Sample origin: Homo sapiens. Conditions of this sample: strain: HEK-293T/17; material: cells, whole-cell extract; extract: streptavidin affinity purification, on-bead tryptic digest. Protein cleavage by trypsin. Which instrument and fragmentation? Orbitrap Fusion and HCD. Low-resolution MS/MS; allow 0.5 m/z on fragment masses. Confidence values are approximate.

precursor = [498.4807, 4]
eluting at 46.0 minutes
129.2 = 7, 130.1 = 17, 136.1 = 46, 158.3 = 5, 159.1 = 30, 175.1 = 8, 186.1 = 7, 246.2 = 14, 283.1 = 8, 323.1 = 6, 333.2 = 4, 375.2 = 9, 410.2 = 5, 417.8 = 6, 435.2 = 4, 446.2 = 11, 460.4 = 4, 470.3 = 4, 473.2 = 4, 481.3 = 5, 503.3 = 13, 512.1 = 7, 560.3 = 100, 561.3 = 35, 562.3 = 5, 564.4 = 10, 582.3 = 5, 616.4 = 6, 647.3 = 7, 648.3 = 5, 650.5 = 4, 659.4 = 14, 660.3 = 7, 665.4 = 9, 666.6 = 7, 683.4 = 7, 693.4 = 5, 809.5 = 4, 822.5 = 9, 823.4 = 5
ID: NAHSATTWS[+27.9949]GQYVGGAEAR
Conf.: 0.80
Measured neutral mass: 1989.894 Da
Peak assignments: 136.1 imm(Y); 159.1 imm(W); 175.1 y1; 186.1 b2; 246.2 y2; 323.1 b3; 375.2 y3; 410.2 b4; 435.2 b8^2; 446.2 y4; 481.3 b5; 503.3 y5; 560.3 y6; 561.3 y6 isotope; 564.4 b6-H2O; 582.3 b6; 659.4 y7; 660.3 y7 isotope; 665.4 b7-H2O; 683.4 b7; 822.5 y8; 823.4 y8 isotope